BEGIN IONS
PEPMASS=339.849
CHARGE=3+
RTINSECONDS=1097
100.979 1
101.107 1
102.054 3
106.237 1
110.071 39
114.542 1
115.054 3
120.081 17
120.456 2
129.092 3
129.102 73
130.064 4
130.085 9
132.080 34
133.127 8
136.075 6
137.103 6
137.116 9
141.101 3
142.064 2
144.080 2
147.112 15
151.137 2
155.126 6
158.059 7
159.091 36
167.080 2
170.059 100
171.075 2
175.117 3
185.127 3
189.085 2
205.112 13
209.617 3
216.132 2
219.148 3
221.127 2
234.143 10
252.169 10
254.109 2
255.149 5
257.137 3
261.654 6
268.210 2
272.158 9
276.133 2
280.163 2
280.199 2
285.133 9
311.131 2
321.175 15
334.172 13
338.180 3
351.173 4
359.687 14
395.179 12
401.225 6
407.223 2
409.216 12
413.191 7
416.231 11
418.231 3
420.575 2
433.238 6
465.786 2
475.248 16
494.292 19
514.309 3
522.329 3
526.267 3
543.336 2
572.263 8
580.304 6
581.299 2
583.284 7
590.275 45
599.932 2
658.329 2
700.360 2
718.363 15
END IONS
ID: WIKDGPSSK
Confidence: 0.99
Formula: C46H72N12O14
Calculated mass: 1016.5291 Da
Explained intensity: 41%
Protein: Tensin-3 (TNS3, Q68CZ2)
Species: Homo sapiens
Fragment annotation: 101.107 is Imm-K, 129.102 is y1-H2O, 130.085 is y1-NH3, 147.112 is y1, 159.091 is Imm-W, 209.617 is y4++, 216.132 is y2-H2O, 234.143 is y2, 321.175 is y3, 334.172 is precursor-NH3+++, 351.173 is y7-NH3++, 359.687 is y7++, 407.223 is y8-H2O++, 416.231 is y8++, 418.231 is y4, 475.248 is y5, 526.267 is b4-NH3, 572.263 is y6-H2O, 583.284 is b5-NH3, 590.275 is y6, 700.360 is y7-H2O, 718.363 is y7

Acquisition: Species sampled: Homo sapiens. Experimental condition: extract: whole proteome; method: triplex SILAC (light/medium/heavy), basic reversed-phase fractionation, Q Exactive; silac mix: light lenalidomide 1 uM, medium lenalidomide 10 uM, heavy DMSO; fraction: 22. Cleavage enzyme: trypsin. The data were collected using HCD fragmentation.